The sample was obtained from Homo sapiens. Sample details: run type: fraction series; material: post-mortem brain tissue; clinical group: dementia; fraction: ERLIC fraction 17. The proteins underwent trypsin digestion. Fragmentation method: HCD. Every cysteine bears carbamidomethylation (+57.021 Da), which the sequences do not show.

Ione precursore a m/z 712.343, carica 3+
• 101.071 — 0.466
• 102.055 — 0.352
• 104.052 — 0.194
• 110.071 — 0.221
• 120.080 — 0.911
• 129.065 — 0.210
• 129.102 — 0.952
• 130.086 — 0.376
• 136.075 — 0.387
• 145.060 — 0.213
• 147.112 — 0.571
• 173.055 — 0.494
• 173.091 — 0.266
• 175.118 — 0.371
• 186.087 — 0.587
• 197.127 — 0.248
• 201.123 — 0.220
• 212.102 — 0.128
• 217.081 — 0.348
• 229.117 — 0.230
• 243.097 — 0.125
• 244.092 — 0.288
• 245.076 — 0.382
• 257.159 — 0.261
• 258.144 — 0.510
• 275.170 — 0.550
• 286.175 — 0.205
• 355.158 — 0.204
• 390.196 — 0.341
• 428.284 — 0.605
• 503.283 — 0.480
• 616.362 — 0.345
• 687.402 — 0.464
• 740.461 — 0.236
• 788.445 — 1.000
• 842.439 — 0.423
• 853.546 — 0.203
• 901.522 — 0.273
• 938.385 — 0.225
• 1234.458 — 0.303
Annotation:
y1 147.112
y2 275.170
y3 390.196
y4 503.283
y5 616.362
y6 687.402
y7 788.445
y8 901.522
b2 173.055
y1-H2O 129.102
y1-NH3 130.086
y2-H2O 257.159
y2-NH3 258.144
a2 145.060
internal ITA 286.175
Imm-Q 101.071
Imm-E 102.055
Best match: DGN[+0.9840]SSKGTEGDGQITAILDQK
Match probability: 0.60
Not ruled out: DGNSSKGTEGDGQ[+0.9840]ITAILDQK (confidence 0.30)
Protein match: Protein RUFY3 (RUFY3, Q7L099); Organism: Homo sapiens